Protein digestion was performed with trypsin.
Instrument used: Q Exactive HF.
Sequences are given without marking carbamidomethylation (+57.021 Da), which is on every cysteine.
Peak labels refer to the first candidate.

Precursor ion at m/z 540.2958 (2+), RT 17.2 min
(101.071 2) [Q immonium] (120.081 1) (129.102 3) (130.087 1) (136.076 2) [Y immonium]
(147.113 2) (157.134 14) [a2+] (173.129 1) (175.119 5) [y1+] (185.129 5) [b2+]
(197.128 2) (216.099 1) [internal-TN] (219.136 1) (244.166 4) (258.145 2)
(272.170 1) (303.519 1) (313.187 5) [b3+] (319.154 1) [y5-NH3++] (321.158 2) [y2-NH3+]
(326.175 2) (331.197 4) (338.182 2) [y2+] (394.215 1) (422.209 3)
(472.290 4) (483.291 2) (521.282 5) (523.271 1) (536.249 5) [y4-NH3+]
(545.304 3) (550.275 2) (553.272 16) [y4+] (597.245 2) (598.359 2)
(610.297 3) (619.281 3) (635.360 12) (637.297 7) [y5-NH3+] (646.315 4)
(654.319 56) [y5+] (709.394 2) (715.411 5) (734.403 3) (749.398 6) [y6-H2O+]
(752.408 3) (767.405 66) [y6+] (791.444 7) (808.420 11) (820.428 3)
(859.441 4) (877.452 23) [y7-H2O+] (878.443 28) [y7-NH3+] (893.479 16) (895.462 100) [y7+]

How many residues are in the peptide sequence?
Residue count: 9.

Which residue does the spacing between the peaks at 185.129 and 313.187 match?
With a residue mass of 128.059, glutamine (Q) matches the gap of 128.058.

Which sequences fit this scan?
AIQLTNTYR
Reliability: 0.99

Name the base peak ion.
For m/z 895.462, the assignment is y7+: the last 7 residues (QLTNTYR), charge 1+.

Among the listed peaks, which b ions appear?
b2 and b3.

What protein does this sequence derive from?
Small ribosomal subunit protein uS2c (rps2, A0A218N8X3), residues 552 to 560.